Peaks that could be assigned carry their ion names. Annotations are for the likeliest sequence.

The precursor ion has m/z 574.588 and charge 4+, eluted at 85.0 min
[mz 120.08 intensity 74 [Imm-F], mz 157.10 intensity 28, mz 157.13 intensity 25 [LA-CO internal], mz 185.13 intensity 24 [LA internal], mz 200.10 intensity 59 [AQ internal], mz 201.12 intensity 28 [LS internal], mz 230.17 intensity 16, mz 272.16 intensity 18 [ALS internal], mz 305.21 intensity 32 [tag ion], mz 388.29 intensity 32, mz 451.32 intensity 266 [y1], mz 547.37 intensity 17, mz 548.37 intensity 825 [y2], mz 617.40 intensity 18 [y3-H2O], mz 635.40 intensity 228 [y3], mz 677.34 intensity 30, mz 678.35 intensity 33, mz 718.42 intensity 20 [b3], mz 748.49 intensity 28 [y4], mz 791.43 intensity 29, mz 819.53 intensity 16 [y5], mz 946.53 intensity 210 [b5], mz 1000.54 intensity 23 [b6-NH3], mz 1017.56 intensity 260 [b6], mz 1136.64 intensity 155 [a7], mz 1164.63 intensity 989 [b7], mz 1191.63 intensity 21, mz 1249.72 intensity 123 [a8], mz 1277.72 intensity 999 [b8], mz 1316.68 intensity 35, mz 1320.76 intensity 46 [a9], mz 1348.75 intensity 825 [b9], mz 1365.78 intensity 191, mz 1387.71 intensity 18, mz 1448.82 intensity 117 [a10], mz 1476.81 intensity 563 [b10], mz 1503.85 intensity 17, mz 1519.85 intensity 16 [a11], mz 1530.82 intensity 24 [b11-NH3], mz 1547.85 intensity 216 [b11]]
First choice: (+304.21)-RQELDAFLAQALSPK(+304.21) [very high, 99%]
PTMs: a TMTpro tag on the N-terminus and a TMTpro tag on K15
Calculated monoisotopic mass: 2294.3244 Da
Matched intensity: 93%
Cleavages seen: 11 of 14
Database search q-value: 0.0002
Measured neutral mass: 2294.323 Da
Stretches of unproven order: R1-E3, L4-D5

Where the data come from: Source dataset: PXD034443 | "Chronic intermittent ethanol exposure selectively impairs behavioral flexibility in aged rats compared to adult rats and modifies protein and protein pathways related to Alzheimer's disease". The sample comes from Rattus norvegicus. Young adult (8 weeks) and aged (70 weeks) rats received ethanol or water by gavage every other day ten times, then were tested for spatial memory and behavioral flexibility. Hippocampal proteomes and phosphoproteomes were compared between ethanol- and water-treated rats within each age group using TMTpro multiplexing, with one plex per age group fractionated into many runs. The sample: material: hippocampus; time: aged (70 weeks old at start); tmt mix: ethanol gavage and water gavage rats; fraction: 14. Enzymatic digestion was performed using trypsin. Run on Q Exactive HF.